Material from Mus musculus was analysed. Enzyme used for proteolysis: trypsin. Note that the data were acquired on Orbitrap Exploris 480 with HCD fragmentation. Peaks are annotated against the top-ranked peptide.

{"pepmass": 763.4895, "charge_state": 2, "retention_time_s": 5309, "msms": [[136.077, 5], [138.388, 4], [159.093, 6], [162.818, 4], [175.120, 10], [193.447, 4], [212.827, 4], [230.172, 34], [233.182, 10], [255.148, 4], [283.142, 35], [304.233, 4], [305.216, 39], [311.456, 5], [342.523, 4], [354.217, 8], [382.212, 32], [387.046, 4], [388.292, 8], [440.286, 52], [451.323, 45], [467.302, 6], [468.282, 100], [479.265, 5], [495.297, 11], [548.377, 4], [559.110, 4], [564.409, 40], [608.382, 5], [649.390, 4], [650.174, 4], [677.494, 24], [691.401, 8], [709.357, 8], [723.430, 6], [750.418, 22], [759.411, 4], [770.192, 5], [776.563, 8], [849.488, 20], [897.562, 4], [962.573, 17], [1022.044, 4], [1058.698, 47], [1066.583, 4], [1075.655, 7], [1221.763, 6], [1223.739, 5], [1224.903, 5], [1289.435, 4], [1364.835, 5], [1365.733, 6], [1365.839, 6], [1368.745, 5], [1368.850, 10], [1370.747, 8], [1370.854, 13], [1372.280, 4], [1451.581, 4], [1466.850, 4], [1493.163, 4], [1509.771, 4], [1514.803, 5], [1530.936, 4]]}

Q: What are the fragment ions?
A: y1 = 451.323; y2 = 564.409; y3 = 677.494; y4 = 776.563; y7 = 1058.698; b1 = 468.282; b4 = 750.418; b5 = 849.488; b6 = 962.573; b7 = 1075.655; a1 = 440.286; int PGQ = 283.142; int PGQV = 382.212; int PGQVI = 495.297; int PGQVIL = 608.382; Y immonium = 136.077; whole tag = 305.216

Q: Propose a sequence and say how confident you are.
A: (tmtpro)-YPGQVILK(tmtpro) (95%)

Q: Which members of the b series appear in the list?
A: b1, b4, b5, b6 and b7.

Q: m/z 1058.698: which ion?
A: The identity of the m/z 1058.698 peak is y7: the last 7 residues (PGQVILK), charge 1+.

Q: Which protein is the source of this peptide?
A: Junction-mediating and -regulatory protein (Jmy, Q9QXM1), residues 681 to 688.

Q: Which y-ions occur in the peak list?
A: y1, y2, y3, y4 and y7.